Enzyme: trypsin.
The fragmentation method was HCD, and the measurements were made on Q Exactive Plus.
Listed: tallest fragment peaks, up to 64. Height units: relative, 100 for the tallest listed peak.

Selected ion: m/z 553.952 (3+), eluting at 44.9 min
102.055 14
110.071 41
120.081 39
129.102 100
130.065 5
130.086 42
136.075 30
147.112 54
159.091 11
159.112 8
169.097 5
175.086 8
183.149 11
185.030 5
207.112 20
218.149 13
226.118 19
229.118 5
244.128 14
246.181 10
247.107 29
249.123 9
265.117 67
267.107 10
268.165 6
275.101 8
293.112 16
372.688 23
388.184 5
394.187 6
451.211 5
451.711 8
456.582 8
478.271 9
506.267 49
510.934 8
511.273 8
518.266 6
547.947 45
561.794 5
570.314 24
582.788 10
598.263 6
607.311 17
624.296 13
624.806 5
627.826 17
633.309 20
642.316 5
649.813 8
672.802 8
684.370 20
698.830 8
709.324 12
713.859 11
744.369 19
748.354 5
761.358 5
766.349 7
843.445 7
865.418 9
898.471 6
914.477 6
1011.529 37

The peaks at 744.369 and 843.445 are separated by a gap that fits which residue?
The match is valine (V): gap 99.076, residue mass 99.068.

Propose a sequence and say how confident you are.
EYLDKPAVHETMVK, very strong, 99%

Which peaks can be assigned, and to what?
147.11: y1
246.18: y2
478.27: y4
607.31: y5
744.37: y6
372.69: y6^2
843.45: y7
914.48: y8
1011.53: y9
506.27: y9^2
570.31: y10^2
627.83: y11^2
684.37: y12^2
456.58: y12^3
510.93: y13^3
293.11: b2
642.32: b11^2
129.10: y1-H2O
130.09: y1-NH3
275.10: b2-H2O
388.18: b3-H2O
898.47: b8-H2O
518.27: b9-H2O^2
582.79: b10-H2O^2
633.31: b11-H2O^2
698.83: b12-H2O^2
102.06: a1
265.12: a2
547.95: parent-H2O^3
169.10: internal-PA
229.12: internal-LD
244.13: internal-DK
267.11: internal-HE
268.17: internal-PAV
110.07: imm(H)
136.08: imm(Y)
511.27: y13^3 M+1